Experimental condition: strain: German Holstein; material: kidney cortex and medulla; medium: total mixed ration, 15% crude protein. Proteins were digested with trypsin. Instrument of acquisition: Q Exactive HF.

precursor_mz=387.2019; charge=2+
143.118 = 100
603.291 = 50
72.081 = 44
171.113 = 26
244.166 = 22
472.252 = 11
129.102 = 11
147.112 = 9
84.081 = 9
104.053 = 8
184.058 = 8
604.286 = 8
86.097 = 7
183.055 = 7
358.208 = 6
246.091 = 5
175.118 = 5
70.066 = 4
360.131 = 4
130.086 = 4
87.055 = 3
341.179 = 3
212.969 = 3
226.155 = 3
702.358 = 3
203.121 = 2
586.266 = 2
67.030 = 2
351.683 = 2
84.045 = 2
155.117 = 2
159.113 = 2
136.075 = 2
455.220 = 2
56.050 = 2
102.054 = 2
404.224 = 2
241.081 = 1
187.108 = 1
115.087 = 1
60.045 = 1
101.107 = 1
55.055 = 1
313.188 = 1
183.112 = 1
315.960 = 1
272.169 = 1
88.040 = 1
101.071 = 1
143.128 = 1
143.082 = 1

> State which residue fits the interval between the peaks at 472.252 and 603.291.
The gap is 131.039, which matches methionine (M), residue mass 131.040.

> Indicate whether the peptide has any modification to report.
No modification to report.

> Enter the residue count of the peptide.
The peptide has 7 residues.

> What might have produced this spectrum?
AVMNNPK
Assignment confidence: 99%

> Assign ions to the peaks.
70.066 = imm(P), 72.081 = imm(V), 84.081 = imm(K-NH3), 87.055 = imm(N), 101.107 = imm(K), 104.053 = imm(M), 129.102 = y1-H2O, 130.086 = y1-NH3, 143.118 = a2, 147.112 = y1, 171.113 = b2, 226.155 = y2-H2O, 244.166 = y2, 246.091 = internal MN, 341.179 = y3-NH3, 351.683 = y6(2+), 358.208 = y3, 360.131 = internal MNN, 455.220 = y4-NH3, 472.252 = y4, 586.266 = y5-NH3, 603.291 = y5, 702.358 = y6

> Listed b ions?
b2.

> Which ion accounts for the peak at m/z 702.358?
The peak at m/z 702.358 is y6: the last 6 residues (VMNNPK), charge 1+.